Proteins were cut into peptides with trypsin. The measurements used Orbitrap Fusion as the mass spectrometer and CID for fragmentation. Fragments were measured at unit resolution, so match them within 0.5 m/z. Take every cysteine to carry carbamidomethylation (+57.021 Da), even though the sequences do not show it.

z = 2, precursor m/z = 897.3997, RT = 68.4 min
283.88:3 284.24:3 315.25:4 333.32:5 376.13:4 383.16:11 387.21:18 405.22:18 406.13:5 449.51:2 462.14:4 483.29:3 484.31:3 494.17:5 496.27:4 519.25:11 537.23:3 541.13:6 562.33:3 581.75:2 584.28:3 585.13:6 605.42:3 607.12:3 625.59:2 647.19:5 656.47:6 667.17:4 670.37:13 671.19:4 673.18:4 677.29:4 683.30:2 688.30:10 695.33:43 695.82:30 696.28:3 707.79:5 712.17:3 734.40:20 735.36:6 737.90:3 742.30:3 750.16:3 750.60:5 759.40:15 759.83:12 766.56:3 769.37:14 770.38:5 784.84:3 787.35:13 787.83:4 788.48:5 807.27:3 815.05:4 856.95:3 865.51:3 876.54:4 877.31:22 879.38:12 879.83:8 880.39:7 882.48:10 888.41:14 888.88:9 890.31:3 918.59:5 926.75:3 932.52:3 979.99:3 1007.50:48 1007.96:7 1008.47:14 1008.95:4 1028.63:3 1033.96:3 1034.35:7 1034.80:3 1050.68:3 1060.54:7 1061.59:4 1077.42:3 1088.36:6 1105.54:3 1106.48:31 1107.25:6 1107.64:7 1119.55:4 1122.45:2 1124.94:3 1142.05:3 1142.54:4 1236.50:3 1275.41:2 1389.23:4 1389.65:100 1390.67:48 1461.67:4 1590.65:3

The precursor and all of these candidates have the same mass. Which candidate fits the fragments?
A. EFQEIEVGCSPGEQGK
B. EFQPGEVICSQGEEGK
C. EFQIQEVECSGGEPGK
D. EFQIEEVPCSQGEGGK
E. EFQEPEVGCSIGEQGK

EFQPGEVICSQGEEGK, labeled B.

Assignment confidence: high, 99%
Peak assignments: 333.32 [y_3] | 462.14 [y_4] | 519.25 [y_5] | 734.40 [y_7] | 1007.50 [y_9] | 1106.48 [y_10] | 1389.65 [y_13] | 695.33 [y_13++] | 759.83 [y_14++] | 405.22 [b_3] | 688.30 [b_6] | 787.35 [b_7] | 1060.54 [b_9] | 1461.67 [b_13] | 1590.65 [b_14] | 315.25 [y_3-H2O] | 877.31 [y_8-NH3] | 387.21 [b_3-H2O] | 484.31 [b_4-H2O] | 670.37 [b_6-H2O] | 769.37 [b_7-H2O] | 882.48 [b_8-H2O] | 1119.55 [a_10] | 888.41 [parent-H2O++] | 406.13 [b_3 isotope] | 735.36 [y_7 isotope] | 1061.59 [b_9 isotope] | 1390.67 [y_13 isotope]